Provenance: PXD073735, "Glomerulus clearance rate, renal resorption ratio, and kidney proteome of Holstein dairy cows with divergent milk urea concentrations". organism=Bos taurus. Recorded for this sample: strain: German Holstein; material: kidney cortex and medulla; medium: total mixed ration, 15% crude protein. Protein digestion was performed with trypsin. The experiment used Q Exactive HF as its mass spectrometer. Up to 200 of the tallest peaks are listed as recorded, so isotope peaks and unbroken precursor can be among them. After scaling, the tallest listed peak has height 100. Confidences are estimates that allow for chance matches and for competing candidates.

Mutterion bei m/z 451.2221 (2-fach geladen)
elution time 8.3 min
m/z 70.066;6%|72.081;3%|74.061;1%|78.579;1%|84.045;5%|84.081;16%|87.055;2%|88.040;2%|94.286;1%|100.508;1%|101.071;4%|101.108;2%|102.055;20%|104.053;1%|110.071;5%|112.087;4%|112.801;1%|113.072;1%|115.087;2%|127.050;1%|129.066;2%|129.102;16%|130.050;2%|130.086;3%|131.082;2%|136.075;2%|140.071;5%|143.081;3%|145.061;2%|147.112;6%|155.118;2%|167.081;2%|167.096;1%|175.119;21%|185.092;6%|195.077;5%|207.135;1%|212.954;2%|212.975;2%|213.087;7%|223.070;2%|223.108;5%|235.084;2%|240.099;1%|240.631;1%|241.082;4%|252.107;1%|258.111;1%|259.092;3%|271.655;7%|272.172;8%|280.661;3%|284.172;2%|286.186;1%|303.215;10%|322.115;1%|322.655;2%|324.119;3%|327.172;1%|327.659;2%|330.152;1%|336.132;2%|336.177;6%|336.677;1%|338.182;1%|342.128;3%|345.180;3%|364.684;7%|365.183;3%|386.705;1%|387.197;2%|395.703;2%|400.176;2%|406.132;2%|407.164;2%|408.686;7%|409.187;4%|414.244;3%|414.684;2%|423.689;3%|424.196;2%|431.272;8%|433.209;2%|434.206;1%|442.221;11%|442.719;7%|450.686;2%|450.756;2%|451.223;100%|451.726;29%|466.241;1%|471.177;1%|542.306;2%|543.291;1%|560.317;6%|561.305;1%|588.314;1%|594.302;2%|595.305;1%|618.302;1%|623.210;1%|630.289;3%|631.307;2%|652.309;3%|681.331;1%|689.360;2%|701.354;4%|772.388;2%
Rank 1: ET[Dehydrated]EEQKR
Chance of being right: 0.70
Also possible: E[Dehydrated]TEEQKR (prob. 0.20)
Localization is not certain.
Neutral mass: 900.430 Da
Fragment assignments for the first candidate:
  84.045 immonium E-H2O
  84.081 immonium K-NH3
  101.071 immonium Q
  101.108 immonium K
  102.055 a(1)
  112.087 immonium R-NH3
  175.119 y(1)
  185.092 a(2)
  195.077 b(2)-H2O
  213.087 b(2)
  271.655 y(4)-H2O^2
  280.661 y(4)^2
  286.186 y(2)-NH3
  303.215 y(2)
  324.119 b(3)-H2O
  336.177 y(5)-H2O^2
  336.677 y(5)-H2O^2 isotope
  342.128 b(3)
  345.180 y(5)^2
  386.705 y(6)^2
  414.244 y(3)-NH3
  431.272 y(3)
  442.221 parent-H2O^2
  442.719 parent-H2O^2 isotope
  451.223 parent^2
  451.726 parent^2 isotope
  471.177 b(4)
  542.306 y(4)-H2O
  543.291 y(4)-NH3
  560.317 y(4)
  689.360 y(5)
  772.388 y(6)